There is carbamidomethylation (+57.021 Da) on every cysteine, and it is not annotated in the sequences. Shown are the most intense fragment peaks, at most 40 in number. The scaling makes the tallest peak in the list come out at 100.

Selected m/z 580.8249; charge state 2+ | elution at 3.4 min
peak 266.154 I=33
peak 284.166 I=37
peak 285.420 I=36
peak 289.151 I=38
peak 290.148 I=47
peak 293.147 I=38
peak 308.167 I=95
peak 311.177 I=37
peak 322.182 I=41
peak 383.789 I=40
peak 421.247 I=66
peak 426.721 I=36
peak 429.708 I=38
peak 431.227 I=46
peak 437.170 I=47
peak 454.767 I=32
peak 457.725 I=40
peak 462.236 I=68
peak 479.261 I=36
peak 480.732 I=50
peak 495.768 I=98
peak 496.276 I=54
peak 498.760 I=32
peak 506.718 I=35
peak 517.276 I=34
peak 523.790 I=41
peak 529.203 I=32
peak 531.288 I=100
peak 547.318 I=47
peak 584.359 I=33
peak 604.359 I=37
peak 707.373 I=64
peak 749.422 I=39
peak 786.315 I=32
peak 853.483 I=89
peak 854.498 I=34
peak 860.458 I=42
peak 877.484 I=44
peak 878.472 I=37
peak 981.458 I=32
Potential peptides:
1) VAHLQTVQHK | low
2) VAHIQTVQHK | low
Leucine and isoleucine cannot be told apart here.
Observed mass: 1159.635 Da
Marked peaks, taking the likeliest candidate:
b5-18^2	266.154
y2	284.166
b3	308.167
AHL internal	322.182
b4	421.247
y8^2	495.768
b9-18^2	498.760
y9^2	531.288
b7	749.422
y7	853.483
b8-17	860.458
b8	877.484

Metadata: Sample conditions: organism: Macaca fascicularis; material: sperm. Protease used: trypsin. The instrument in this experiment was timsTOF Pro.